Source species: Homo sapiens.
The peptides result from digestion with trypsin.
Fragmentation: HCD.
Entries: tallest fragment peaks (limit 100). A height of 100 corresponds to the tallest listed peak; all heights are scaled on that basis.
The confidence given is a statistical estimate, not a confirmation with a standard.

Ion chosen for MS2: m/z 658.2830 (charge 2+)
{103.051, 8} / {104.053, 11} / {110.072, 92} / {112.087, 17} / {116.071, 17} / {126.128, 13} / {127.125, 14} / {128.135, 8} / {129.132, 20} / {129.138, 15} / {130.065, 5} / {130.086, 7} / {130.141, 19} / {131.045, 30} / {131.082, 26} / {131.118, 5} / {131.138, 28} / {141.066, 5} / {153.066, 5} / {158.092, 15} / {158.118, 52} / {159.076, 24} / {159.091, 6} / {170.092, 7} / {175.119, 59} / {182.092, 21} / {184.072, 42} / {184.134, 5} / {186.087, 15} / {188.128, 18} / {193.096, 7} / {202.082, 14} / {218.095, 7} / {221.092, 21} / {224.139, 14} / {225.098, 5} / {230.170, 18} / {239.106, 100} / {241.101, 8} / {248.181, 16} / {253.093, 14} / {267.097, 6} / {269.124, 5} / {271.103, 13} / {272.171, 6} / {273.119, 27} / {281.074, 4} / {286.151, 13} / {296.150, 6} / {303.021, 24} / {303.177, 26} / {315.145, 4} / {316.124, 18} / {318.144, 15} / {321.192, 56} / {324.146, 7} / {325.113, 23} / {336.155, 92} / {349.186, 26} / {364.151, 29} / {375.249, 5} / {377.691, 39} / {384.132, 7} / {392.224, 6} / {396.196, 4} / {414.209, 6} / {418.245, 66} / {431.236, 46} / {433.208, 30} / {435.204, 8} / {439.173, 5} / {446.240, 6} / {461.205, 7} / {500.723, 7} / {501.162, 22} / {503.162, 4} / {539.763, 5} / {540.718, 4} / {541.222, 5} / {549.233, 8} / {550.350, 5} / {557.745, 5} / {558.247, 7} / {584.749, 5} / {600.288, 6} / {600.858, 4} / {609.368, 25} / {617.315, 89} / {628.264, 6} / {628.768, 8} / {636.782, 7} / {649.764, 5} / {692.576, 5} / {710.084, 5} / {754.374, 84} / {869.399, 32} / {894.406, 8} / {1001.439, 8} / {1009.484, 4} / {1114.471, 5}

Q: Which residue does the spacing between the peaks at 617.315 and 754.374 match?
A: Delta = 137.059; match: histidine (H) (residue mass 137.059).

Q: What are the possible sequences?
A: [Carbamyl]-SANMDHWQQR - very strong

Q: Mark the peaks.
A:
175.119 y1+
303.177 y2+
431.236 y3+
617.315 y4+
754.374 y5+
377.691 y5++
869.399 y6+
435.204 y6++
500.723 y7++
557.745 y8++
131.045 b1+
202.082 b2+
316.124 b3+
158.092 y1-NH3+
286.151 y2-NH3+
414.209 y3-NH3+
600.288 y4-NH3+
549.233 y8-NH3++
584.749 y9-NH3++
184.072 b2-H2O+
103.051 a1+
649.764 p-NH3++
384.132 int MDH
439.173 int DHW
104.053 imm. M
110.072 imm. H
112.087 imm. R-NH3
159.091 imm. W
558.247 y8++ iso1

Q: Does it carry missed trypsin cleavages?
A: No missed sites.

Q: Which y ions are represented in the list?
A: y1, y2, y3, y4, y5, y6, y7 and y8.

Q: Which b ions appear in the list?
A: b1, b2 and b3.

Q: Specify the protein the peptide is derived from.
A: Methionine adenosyltransferase 2 subunit beta (MAT2B, Q9NZL9), residues 210 to 219.